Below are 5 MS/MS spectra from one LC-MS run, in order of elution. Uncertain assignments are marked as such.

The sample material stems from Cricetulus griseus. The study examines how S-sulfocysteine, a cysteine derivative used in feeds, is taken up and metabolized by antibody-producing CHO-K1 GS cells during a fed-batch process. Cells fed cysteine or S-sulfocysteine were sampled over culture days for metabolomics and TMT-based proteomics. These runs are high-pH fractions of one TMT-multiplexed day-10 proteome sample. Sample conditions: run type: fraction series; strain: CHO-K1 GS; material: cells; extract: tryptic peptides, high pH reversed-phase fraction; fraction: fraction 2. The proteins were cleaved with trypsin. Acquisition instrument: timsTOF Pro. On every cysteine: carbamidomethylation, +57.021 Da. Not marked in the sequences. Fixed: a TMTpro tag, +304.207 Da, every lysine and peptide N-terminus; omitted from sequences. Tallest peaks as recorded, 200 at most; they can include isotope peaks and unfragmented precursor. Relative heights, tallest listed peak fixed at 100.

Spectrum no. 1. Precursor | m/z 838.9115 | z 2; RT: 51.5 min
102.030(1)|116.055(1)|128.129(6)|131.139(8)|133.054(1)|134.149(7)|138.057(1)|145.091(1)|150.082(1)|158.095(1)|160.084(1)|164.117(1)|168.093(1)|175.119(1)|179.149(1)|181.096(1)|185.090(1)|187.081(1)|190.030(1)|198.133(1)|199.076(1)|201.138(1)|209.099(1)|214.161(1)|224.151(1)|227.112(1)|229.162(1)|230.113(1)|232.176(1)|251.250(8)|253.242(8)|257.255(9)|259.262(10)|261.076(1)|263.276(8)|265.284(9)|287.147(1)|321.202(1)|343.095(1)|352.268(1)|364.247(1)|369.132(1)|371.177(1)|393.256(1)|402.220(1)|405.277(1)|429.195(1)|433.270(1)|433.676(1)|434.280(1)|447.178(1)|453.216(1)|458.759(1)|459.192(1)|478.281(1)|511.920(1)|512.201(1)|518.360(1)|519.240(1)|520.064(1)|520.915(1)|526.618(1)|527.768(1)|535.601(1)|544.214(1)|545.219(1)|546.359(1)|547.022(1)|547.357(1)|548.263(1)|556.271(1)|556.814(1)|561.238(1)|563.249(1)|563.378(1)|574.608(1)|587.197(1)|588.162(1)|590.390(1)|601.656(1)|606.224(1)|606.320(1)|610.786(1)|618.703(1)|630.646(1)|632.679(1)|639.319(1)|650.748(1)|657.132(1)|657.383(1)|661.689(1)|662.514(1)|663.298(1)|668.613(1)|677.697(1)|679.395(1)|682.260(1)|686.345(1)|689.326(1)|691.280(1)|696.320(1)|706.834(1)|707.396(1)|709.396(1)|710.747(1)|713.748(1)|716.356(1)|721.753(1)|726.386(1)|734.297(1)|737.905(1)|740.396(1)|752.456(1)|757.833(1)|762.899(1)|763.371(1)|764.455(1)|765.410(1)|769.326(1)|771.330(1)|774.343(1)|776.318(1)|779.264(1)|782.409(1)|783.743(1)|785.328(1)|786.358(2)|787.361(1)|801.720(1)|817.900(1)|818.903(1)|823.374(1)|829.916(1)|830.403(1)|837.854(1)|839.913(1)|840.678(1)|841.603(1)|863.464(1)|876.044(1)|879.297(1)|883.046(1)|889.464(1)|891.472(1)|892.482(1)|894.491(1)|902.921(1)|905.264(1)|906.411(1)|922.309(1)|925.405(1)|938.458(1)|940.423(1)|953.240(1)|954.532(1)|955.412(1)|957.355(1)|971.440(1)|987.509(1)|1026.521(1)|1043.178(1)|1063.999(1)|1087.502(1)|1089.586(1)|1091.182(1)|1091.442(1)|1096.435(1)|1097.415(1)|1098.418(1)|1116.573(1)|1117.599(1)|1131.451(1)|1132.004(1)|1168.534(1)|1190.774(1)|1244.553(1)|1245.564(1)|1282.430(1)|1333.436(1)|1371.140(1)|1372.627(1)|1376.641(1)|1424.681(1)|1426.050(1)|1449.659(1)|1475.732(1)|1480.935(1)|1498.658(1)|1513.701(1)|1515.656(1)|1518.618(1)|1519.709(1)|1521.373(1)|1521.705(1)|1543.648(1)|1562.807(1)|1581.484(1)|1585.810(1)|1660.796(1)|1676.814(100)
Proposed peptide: QICGQPQPCER (good, 90%)
Precursor mass error: -0.6 ppm
Organism: Cricetulus griseus
Residues the ladder does not order: G4-Q5, P6-Q7, P8-E10
Peak identities:
175.12 → y1
561.24 → y4
786.36 → y6
971.44 → y8
1131.45 → y9
1244.55 → y10
433.27 → b1
546.36 → b2
891.47 → b5
1116.57 → b7
158.10 → y1-NH3
544.21 → y4-NH3
769.33 → y6-NH3
405.28 → a1
518.36 → a2
829.92 → precursor-H2O^2
830.40 → precursor-NH3^2
1676.81 → precursor
128.13 → reporter ion
131.14 → reporter ion
134.15 → reporter ion
545.22 → y4-NH3 iso1
787.36 → y6 iso1
892.48 → b5 iso1

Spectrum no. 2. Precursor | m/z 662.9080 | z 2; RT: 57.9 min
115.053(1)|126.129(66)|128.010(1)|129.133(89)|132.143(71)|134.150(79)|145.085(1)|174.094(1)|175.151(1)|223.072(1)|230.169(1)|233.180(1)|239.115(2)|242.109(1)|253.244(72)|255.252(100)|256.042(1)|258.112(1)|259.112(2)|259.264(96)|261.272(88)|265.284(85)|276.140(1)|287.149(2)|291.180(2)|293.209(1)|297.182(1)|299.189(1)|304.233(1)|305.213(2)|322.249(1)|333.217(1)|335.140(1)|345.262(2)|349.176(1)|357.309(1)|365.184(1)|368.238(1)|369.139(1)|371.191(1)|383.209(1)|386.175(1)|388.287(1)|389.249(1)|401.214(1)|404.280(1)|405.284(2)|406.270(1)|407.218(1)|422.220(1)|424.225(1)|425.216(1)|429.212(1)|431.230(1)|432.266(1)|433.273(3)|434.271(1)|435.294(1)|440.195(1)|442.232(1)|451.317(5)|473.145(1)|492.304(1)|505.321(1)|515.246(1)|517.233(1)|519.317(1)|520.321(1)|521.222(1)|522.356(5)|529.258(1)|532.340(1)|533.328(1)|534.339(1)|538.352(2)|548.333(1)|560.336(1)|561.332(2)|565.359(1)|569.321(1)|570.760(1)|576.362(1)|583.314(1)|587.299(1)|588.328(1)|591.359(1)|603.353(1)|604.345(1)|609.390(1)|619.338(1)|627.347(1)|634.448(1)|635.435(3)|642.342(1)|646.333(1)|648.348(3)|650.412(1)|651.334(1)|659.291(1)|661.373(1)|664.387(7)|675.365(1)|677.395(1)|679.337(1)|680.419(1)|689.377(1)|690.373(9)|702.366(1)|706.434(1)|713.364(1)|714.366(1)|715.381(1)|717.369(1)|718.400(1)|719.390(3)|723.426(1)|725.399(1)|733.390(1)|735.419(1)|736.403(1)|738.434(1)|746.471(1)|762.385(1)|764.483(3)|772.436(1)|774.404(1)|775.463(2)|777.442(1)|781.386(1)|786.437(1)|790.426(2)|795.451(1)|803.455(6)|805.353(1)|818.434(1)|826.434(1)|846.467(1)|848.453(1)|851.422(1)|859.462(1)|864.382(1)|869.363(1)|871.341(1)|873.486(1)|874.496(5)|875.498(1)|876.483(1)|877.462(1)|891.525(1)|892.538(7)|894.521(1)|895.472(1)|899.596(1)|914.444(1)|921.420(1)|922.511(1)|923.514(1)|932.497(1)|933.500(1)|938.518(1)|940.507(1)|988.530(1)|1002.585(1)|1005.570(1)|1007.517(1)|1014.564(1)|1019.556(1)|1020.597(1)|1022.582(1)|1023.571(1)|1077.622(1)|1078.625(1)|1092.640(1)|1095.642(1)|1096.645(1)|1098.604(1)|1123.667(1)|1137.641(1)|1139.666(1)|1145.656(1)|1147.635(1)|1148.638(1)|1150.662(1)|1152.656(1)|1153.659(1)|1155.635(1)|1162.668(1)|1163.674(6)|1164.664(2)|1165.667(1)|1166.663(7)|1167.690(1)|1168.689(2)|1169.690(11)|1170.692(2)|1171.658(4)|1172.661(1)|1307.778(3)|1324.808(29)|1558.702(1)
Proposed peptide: QAEGIAK (tentative, 50%) / QAGELAK (speculative, 5%) / QAGEALK (speculative, 5%)
Peak identities for the leading candidate:
451.32 → y1
522.36 → y2
635.44 → y3
892.54 → y6
433.27 → b1
690.37 → b4
803.46 → b5
874.50 → b6
505.32 → y2-NH3
786.44 → b5-NH3
405.28 → a1
775.46 → a5
1324.81 → precursor
305.21 → whole tag
126.13 → reporter ion
129.13 → reporter ion
132.14 → reporter ion
134.15 → reporter ion
875.50 → b6 iso1

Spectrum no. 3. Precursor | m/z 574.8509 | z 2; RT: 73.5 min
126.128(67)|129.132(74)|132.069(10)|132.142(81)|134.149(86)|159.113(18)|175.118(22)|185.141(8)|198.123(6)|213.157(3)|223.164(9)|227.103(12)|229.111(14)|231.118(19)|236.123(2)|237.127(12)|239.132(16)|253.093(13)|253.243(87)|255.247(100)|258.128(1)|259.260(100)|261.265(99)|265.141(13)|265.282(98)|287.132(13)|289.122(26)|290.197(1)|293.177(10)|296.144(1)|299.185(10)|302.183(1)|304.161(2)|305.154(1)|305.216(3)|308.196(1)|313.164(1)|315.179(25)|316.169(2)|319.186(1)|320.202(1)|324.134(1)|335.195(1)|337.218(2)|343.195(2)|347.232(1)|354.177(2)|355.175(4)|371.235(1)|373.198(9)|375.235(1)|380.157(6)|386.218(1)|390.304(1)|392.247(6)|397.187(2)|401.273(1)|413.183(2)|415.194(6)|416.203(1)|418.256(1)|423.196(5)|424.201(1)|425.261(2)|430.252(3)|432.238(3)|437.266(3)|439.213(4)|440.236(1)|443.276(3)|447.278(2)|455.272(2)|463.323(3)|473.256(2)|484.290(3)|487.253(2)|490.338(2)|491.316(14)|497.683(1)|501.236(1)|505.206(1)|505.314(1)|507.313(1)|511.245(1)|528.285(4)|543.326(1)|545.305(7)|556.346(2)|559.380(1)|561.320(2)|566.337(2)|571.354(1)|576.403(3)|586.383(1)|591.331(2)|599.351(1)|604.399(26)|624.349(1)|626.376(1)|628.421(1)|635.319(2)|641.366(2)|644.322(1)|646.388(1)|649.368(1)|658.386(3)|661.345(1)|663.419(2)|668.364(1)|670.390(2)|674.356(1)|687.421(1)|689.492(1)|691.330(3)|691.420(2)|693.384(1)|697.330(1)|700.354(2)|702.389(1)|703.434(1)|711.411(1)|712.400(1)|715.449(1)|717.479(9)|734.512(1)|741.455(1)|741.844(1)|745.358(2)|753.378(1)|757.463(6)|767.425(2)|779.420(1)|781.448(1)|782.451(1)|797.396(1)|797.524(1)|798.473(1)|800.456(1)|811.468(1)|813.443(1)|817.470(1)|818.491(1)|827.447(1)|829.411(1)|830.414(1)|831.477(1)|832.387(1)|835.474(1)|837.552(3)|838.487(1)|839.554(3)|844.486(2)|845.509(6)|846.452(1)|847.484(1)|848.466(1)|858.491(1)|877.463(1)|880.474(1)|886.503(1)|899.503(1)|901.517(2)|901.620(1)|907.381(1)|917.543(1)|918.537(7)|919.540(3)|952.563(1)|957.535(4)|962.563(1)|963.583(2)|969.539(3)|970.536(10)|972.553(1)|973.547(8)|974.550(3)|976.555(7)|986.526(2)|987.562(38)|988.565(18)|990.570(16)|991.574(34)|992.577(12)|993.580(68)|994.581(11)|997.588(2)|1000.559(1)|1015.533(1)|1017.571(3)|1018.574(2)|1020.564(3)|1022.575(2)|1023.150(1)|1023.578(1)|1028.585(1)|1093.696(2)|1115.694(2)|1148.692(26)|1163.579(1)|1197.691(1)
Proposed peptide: SVLLQER (good, 90%)
Precursor mass error: -1.1 ppm
Organism: Cricetulus griseus
Residues the ladder does not order: none
Peak identities:
175.12 → y1
304.16 → y2
545.31 → y4
658.39 → y5
757.46 → y6
392.25 → b1
491.32 → b2
604.40 → b3
717.48 → b4
287.13 → y2-NH3
415.19 → y3-NH3
528.29 → y4-NH3
641.37 → y5-NH3
586.38 → b3-H2O
463.32 → a2
689.49 → a4
566.34 → precursor-NH3^2
1148.69 → precursor
305.22 → whole tag
126.13 → reporter ion
129.13 → reporter ion
132.14 → reporter ion
134.15 → reporter ion

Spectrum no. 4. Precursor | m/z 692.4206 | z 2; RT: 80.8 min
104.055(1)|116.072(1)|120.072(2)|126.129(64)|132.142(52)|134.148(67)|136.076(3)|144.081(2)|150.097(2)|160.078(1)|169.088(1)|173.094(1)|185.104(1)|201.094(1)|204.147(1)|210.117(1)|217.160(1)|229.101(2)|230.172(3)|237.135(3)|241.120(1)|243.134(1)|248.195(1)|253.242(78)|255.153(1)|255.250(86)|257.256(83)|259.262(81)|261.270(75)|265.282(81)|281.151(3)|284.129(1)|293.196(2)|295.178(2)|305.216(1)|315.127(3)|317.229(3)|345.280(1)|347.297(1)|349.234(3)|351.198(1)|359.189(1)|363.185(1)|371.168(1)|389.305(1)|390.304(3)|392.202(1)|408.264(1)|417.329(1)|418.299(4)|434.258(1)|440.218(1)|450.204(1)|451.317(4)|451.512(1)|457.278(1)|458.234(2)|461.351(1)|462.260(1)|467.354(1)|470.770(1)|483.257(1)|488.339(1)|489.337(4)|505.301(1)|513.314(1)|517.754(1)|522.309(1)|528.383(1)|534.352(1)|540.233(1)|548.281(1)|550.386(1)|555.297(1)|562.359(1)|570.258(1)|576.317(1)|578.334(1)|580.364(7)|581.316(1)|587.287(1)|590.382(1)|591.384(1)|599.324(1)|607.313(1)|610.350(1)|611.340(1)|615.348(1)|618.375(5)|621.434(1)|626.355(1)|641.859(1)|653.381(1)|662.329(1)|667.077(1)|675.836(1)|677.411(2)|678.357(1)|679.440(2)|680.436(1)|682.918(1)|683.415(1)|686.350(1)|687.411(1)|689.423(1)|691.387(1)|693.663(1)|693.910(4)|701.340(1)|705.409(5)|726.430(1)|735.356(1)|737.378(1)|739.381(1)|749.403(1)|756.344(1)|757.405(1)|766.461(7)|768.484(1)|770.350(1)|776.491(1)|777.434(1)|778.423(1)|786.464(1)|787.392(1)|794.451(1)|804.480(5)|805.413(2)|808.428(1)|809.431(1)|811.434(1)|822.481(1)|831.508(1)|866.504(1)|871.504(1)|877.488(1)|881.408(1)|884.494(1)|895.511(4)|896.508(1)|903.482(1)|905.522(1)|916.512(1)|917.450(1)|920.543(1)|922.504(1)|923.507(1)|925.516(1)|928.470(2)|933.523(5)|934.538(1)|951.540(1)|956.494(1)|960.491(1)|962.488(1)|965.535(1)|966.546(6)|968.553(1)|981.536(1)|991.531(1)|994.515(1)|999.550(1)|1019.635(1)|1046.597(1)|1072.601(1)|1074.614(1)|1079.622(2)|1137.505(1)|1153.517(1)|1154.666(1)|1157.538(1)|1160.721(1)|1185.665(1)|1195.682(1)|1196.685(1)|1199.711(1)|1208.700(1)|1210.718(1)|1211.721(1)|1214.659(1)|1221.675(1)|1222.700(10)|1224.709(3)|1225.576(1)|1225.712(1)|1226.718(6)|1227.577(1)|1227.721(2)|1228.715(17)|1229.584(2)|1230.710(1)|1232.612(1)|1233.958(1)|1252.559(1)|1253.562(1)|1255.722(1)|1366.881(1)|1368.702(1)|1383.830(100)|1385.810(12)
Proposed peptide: LAESVEK (good, 90%)
Precursor mass error: +0.0 ppm
Residues the ladder does not order: none
Peak identities:
451.32 → y1
580.36 → y2
679.44 → y3
766.46 → y4
895.51 → y5
966.55 → y6
418.30 → b1
489.34 → b2
618.38 → b3
705.41 → b4
804.48 → b5
933.52 → b6
562.36 → y2-H2O
877.49 → y5-H2O
687.41 → b4-H2O
786.46 → b5-H2O
390.30 → a1
590.38 → a3
905.52 → a6
683.42 → precursor-H2O^2
1383.83 → precursor
305.22 → whole tag
126.13 → reporter ion
132.14 → reporter ion
134.15 → reporter ion
591.38 → a3 iso1
896.51 → y5 iso1

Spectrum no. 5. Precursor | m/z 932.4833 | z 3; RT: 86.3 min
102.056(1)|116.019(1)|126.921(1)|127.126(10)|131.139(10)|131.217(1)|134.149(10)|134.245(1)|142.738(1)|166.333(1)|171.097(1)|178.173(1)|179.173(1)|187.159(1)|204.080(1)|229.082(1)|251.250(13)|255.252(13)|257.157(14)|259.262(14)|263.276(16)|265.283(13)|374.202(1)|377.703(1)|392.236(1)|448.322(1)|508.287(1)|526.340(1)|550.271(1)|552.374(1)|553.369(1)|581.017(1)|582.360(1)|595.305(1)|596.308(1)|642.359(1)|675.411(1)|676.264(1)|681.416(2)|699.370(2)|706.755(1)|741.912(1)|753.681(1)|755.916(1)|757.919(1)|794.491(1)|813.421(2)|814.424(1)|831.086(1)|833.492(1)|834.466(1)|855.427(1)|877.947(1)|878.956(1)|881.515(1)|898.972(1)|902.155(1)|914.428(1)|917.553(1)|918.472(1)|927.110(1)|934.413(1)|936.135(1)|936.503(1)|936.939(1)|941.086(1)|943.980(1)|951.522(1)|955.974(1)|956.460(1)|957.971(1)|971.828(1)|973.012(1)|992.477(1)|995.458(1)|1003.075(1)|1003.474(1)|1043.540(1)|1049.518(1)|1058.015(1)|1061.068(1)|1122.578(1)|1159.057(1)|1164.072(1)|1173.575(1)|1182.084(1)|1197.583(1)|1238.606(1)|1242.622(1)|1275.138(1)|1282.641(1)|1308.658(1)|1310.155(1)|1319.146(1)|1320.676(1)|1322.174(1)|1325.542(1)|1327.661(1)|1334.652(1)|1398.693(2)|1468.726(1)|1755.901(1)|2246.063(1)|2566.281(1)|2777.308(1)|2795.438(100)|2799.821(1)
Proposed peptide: QKGECADIDECSLETK (tentative, 60%)
Peak identities:
552.37 → y2
681.42 → y3
794.49 → y4
881.52 → y5
1398.69 → y9
1182.08 → y15^2
699.37 → b7^2
755.92 → b8^2
813.42 → b9^2
877.95 → b10^2
957.97 → b11^2
1058.02 → b13^2
1173.58 → y15-NH3^2
992.48 → b12-H2O^2
1049.52 → b13-NH3^2
1164.07 → b15-H2O^2
2795.44 → precursor
102.06 → imm. E
127.13 → reporter ion
131.14 → reporter ion
134.15 → reporter ion